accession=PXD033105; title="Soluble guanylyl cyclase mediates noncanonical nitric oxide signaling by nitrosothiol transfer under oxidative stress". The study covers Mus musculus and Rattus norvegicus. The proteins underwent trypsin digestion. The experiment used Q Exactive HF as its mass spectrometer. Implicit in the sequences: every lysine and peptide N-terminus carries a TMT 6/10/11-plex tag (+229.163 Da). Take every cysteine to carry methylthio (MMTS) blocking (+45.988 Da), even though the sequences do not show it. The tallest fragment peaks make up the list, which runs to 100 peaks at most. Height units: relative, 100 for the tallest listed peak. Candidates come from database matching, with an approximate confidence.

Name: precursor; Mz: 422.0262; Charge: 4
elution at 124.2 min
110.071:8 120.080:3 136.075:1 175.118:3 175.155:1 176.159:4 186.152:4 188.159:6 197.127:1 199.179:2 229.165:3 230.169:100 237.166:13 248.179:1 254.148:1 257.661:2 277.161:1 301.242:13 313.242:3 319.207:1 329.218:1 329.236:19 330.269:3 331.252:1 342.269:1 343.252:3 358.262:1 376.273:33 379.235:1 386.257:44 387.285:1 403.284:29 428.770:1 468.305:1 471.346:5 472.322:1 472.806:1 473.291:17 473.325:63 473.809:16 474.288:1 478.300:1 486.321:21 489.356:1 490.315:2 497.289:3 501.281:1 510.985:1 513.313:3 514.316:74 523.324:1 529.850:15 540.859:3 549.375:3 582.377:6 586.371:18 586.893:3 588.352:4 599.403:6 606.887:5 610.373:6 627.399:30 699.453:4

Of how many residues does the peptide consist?
Number of residues: 9.

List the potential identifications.
VGQLLKDPK 99%

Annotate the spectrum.
230.169 [cleaved tag]; 237.166 [y2++]; 301.242 [a1]; 329.236 [b1]; 358.262 [a2]; 376.273 [y1]; 386.257 [b2]; 471.346 [internal LK]; 473.291 [internal KD]; 473.325 [y2]; 486.321 [a3]; 497.289 [b3-NH3]; 514.316 [b3]; 529.850 [y5++]; 540.859 [b6-NH3++]; 549.375 [b6++]; 586.371 [internal LKD]; 588.352 [y3]; 599.403 [a4]; 606.887 [b7++]; 610.373 [b4-NH3]; 627.399 [b4]; 699.453 [internal LLKD]

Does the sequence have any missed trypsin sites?
1; cleavage was missed after K6.